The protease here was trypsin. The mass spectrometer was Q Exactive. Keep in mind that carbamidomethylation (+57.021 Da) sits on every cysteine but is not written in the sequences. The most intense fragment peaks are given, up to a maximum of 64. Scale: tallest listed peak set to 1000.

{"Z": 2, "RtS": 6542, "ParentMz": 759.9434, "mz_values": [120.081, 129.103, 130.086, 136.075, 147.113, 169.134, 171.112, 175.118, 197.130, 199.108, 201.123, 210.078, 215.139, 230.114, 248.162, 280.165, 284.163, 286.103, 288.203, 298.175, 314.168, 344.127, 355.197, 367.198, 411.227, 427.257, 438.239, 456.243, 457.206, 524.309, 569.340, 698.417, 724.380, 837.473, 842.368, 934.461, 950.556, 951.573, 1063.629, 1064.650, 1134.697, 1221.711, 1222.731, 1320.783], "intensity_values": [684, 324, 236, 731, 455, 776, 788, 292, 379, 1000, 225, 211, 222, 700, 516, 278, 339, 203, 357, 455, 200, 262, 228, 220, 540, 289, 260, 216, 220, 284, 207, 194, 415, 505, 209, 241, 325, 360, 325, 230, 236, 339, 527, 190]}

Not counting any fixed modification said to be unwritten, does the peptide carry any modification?
No reportable modification.

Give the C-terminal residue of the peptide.
K, that is, lysine.

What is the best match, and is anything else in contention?
#1 TPVSALLLAEIYTK - 99%

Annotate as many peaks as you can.
147.113: y1; 248.162: y2; 411.227: y3; 524.309: y4; 724.380: y6; 837.473: y7; 950.556: y8; 1063.629: y9; 1134.697: y10; 1221.711: y11; 1320.783: y12; 199.108: b2; 298.175: b3; 456.243: b5; 569.340: b6; 129.103: y1-H2O; 130.086: y1-NH3; 280.165: b3-H2O; 367.198: b4-H2O; 438.239: b5-H2O; 171.112: a2; 169.134: int. PV-CO; 197.130: int. PV; 284.163: int. PVS; 355.197: int. PVSA; 427.257: int. LLAE; 136.075: imm(Y)

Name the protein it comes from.
4-trimethylaminobutyraldehyde dehydrogenase (Aldh9a1, Q9JLJ3), residues 185 to 198.